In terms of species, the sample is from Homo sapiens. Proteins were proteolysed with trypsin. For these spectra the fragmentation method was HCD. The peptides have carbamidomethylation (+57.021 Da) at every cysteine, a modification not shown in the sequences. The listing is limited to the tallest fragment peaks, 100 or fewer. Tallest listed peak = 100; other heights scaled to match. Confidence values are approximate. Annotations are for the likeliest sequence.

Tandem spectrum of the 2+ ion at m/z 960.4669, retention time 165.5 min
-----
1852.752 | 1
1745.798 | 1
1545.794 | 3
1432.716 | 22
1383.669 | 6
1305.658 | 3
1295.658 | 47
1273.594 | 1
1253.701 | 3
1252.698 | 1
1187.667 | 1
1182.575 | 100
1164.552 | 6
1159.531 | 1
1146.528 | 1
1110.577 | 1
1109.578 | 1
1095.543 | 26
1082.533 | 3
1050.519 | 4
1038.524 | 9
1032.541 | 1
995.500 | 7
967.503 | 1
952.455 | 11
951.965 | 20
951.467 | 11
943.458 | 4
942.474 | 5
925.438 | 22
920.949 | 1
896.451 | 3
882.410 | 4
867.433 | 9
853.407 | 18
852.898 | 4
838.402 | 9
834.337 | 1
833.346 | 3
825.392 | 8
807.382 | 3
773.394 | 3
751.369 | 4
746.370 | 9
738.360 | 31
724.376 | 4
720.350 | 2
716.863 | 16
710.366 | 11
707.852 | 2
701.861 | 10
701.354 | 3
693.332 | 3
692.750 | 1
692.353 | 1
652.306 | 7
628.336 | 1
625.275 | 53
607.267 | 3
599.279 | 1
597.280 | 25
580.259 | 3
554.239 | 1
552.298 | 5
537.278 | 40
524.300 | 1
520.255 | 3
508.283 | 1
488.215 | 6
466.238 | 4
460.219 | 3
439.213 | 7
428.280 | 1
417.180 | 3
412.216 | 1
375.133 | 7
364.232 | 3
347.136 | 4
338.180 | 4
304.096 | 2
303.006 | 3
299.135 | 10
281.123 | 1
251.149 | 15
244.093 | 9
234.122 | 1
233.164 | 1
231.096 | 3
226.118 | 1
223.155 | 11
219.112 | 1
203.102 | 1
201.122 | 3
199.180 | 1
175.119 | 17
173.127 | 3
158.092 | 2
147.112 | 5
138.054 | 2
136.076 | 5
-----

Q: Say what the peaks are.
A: y_1 +R 175.119, y_2 +Y 338.180, y_4 +GA 466.238, y_5 +A 537.278, y_6 +D 652.306, y_7 +V 751.369, y_8 +S 838.402, y_9 +S 925.438, y_10 +L 1038.524, y_11 +G 1095.543, y_12 +S 1182.575, y_13 +I 1295.658, y_14 +H 1432.716, y_14++ 716.863, y_15 +L 1545.794, y_15++ 773.394, y_17++ +GM 867.433, b_3 +ADG 244.093, b_4 +M 375.133, b_5 +L 488.215, b_6 +H 625.275, b_7 +I 738.360, b_8 +S 825.392, b_9 +G 882.410, b_10 +L 995.500, b_11 +S 1082.533, b_14 +SVD 1383.669, b_18 1745.798, y_1-NH3 158.092, y_5-NH3 520.255, y_12-H2O 1164.552, y_14-H2O++ 707.852, b_6-H2O 607.267, b_7-H2O 720.350, b_8-H2O 807.382, a_4 347.136, a_5 460.219, a_6 597.280, a_7 710.366, a_10 967.503, precursor-H2O++ 951.467, precursor-NH3++ 951.965, IS-CO internal 173.127, IS internal 201.122, LH-CO internal 223.155, LH internal 251.149, DGM internal 304.096, LHI internal 364.232, DGML internal 417.180, GMLH internal 439.213, Imm-Y 136.076

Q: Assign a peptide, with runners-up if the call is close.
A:
#1 ADGMLHISGLSSVDAGAYR [99%]

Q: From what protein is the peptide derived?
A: Matrix-remodeling-associated protein 5 (MXRA5, Q9NR99), residues 2597 to 2615.

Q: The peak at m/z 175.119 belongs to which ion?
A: m/z 175.119 is y_1: the last residue (R), charge 1+.

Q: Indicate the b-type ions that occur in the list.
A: b3, b4, b5, b6, b7, b8, b9, b10, b11, b14 and b18.

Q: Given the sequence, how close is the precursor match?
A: Against the calculated m/z of 960.4676, the error is -0.8 ppm.